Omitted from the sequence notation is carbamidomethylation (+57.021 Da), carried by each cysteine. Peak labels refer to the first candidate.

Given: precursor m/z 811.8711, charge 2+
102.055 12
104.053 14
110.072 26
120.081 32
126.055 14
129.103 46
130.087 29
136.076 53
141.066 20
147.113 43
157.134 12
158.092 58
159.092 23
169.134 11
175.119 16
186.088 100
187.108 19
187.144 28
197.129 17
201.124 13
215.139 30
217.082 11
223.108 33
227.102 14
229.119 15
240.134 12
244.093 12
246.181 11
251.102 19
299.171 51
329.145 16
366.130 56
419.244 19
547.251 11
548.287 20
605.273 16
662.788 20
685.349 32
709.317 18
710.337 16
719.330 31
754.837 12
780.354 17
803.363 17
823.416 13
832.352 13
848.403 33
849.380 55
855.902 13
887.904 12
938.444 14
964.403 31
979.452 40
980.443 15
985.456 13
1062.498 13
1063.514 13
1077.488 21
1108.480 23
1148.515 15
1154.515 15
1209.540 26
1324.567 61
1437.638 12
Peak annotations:
175.12,y1
419.24,y3
548.29,y4
685.35,y5
848.40,y6
979.45,y7
1209.54,y9
605.27,y9^2
1324.57,y10
662.79,y10^2
719.33,y11^2
186.09,b2
299.17,b3
158.09,a2
803.36,precursor-NH3^2
201.12,internal IN[Deamidated]-CO
217.08,internal N[Deamidated]T
229.12,internal IN[Deamidated]
102.06,immonium E
104.05,immonium M
110.07,immonium H
136.08,immonium Y
Peptide call: NAIN[Deamidated]TEMYHEIMR (confidence 99%)
Mods: deamidation on N4; Share of listed intensity explained: 44%; Protein match: Enoyl-CoA delta isomerase 2 (ECI2, O75521); Location: 162-174; Neutral mass: 1621.728 Da; Residues the ladder does not order: N1-A2, T5-E6, I11-M12

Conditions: Organism(s): Homo sapiens. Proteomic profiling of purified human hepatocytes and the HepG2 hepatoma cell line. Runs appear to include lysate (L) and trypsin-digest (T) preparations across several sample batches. Conditions of this sample: method: Q Exactive, LC-MS/MS. The enzyme used for digestion was trypsin. Fragmentation = HCD.